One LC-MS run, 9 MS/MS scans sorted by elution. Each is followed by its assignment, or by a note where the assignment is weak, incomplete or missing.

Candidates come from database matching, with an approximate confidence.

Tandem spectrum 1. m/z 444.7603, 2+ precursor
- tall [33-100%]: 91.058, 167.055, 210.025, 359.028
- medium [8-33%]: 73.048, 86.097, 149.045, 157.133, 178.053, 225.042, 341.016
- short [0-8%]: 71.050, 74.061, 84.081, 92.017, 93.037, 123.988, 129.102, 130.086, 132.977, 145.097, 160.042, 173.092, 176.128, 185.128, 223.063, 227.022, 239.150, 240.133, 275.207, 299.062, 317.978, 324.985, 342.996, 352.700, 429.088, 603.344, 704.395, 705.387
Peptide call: ALTAEQKK [0.45]
Peak identities:
- 74.061: immonium T
- 84.081: immonium K-NH3
- 86.097: immonium L/I
- 129.102: y1-H2O
- 130.086: y1-NH3
- 157.133: a2
- 185.128: b2
- 275.207: y2
- 352.700: y6++
- 603.344: y5
- 704.395: y6

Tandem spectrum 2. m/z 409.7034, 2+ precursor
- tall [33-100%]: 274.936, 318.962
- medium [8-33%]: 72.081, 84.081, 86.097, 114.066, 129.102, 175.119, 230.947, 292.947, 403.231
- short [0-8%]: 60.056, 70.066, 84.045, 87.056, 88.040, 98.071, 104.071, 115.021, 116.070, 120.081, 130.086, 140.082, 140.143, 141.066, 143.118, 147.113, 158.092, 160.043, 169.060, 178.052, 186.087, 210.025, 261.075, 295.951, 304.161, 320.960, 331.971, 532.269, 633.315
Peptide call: ANTEVER [0.90]
Peak identities:
- 72.081: immonium V
- 84.045: immonium E-H2O
- 87.056: immonium N
- 158.092: a2
- 169.060: b2-NH3
- 175.119: y1
- 186.087: b2
- 304.161: y2
- 403.231: y3
- 532.269: y4
- 633.315: y5

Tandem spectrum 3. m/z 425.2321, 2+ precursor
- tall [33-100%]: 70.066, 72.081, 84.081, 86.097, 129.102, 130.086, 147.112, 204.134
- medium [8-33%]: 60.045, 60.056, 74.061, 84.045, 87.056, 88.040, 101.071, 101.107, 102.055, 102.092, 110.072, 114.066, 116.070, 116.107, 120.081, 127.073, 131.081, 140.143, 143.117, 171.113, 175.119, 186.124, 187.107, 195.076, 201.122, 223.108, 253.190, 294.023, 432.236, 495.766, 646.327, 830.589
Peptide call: RQFVDGK [0.30]
Peak identities:
- 72.081: immonium V
- 84.045: immonium Q-NH3
- 84.081: immonium K-NH3
- 88.040: immonium D
- 101.071: immonium Q
- 101.107: immonium K
- 120.081: immonium F
- 129.102: y1-H2O
- 130.086: y1-NH3
- 147.112: y1
- 186.124: y2-H2O
- 187.107: y2-NH3
- 204.134: y2
- 432.236: b3
- 646.327: b5

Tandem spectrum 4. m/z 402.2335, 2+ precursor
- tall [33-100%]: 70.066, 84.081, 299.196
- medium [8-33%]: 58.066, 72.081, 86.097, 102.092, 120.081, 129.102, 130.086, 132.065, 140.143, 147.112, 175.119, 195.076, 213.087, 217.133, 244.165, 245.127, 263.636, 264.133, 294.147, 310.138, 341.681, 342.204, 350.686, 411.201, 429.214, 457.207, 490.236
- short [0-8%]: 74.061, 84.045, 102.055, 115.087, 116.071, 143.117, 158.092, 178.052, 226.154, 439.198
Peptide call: no reliable match

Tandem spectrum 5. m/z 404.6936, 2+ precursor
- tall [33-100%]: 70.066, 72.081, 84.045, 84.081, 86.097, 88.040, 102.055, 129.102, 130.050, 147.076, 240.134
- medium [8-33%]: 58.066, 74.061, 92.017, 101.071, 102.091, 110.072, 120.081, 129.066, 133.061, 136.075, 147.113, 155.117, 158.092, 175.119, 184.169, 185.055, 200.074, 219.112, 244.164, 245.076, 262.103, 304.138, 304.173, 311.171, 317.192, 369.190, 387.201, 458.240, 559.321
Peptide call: EKFAADQ [0.40]
Peak identities:
- 84.045: immonium E-H2O
- 84.081: immonium K-NH3
- 88.040: immonium D
- 101.071: immonium Q
- 102.055: a1
- 120.081: immonium F
- 129.066: y1-H2O
- 130.050: y1-NH3
- 147.076: y1
- 240.134: b2-H2O
- 245.076: y2-NH3
- 262.103: y2
- 387.201: b3-H2O
- 458.240: b4-H2O

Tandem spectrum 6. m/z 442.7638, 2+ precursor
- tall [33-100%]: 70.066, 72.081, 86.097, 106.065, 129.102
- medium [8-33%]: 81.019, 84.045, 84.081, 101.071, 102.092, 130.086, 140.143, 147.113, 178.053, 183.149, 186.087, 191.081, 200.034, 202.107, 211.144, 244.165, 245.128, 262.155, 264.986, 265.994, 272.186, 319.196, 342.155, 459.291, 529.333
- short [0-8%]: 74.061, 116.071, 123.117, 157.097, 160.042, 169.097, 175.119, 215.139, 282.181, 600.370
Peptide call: VGQAPLATK [0.85]
Peak identities:
- 70.066: immonium P
- 72.081: immonium V
- 74.061: immonium T
- 84.045: immonium Q-NH3
- 84.081: immonium K-NH3
- 86.097: immonium L/I
- 101.071: immonium Q
- 129.102: a2
- 130.086: y1-NH3
- 147.113: y1
- 157.097: b2
- 169.097: int AP
- 183.149: int PL-CO
- 186.087: int GQ
- 211.144: int PL
- 282.181: int APL
- 319.196: y3
- 529.333: y5
- 600.370: y6

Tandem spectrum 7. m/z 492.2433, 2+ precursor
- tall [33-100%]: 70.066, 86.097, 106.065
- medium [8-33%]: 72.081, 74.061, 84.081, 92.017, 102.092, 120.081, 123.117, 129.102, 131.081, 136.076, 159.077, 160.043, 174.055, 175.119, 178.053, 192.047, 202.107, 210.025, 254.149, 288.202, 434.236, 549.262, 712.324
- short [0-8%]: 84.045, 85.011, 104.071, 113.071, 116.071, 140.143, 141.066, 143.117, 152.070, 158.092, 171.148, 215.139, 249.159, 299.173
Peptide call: GTLYDGTTR [0.95]
Peak identities:
- 74.061: immonium T
- 86.097: immonium L/I
- 131.081: a2
- 136.076: immonium Y
- 141.066: b2-H2O
- 158.092: y1-NH3
- 159.077: b2
- 175.119: y1
- 215.139: int TL
- 254.149: b3-H2O
- 434.236: y4
- 549.262: y5
- 712.324: y6

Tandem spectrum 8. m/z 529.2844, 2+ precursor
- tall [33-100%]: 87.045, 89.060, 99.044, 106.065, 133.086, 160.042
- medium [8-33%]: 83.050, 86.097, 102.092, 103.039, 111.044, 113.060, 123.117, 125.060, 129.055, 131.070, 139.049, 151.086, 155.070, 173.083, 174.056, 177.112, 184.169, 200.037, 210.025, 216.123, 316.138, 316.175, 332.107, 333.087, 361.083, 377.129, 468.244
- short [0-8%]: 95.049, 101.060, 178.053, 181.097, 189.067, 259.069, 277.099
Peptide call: none found

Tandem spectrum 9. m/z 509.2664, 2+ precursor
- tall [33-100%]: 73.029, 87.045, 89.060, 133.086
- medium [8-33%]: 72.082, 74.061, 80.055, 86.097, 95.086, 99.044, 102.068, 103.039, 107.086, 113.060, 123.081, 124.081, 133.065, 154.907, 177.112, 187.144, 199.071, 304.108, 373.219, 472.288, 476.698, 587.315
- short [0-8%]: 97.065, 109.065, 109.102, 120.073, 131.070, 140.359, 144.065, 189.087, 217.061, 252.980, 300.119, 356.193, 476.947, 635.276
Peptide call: DTTLDVPTR [0.75]
Peak identities:
- 72.082: immonium V
- 74.061: immonium T
- 86.097: immonium L/I
- 189.087: a2
- 199.071: b2-H2O
- 300.119: b3-H2O
- 356.193: y3-NH3
- 373.219: y3
- 472.288: y4
- 587.315: y5

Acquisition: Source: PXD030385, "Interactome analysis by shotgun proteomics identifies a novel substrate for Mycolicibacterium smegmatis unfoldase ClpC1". Sampled organism(s): Mycolicibacterium smegmatis MC2 155. Conditions of this sample: strain: MC2155; treatment: anti-FLAG co-immunoprecipitation. Digestion of the proteins employed trypsin. Mass spectrometer: Q Exactive.